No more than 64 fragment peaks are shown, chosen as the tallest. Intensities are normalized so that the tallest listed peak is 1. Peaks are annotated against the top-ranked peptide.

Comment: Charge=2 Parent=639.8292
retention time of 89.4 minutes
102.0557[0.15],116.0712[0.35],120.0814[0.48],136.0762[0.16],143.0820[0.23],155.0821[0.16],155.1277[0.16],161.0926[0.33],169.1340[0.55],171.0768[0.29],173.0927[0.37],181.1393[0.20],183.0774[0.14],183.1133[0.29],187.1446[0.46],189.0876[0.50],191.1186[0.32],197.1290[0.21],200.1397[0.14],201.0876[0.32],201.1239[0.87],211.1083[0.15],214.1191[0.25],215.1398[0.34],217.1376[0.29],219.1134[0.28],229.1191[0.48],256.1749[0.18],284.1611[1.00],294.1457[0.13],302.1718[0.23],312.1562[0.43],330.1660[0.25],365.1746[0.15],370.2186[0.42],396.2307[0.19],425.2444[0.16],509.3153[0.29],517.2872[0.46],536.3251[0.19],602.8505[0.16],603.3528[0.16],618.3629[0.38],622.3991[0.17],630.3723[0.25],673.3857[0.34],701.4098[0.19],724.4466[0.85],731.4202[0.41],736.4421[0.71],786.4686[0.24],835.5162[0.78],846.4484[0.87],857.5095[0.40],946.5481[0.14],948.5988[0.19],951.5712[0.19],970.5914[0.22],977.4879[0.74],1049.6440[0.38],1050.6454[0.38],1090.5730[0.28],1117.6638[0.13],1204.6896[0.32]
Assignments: 284.16 is b3-H2O, 846.45 is y7, 977.49 is y8, 189.09 is b2, 120.08 is imm F, 517.29 is y4, 312.16 is internal-DTL-H2O, 370.22 is y3, 731.42 is y6, 161.09 is a2, 171.08 is b2-H2O, 1090.57 is y9, 330.17 is internal-DTL, 630.37 is y5, 302.17 is b3, 256.17 is y2, 155.13 is y1
Possible peptides:
1. STLMDTLFNTK(+8.01) [99%]
Calculated monoisotopic mass: 1277.6417 Da
Mass error: +1.7 ppm
Bonds covered: 9 of 10
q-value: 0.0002
Order not fixed by the main ion series: S1-T2

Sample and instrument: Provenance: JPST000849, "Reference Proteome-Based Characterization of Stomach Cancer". Taxon: Homo sapiens. Cleavage enzyme: trypsin. Acquisition: HCD on Q Exactive.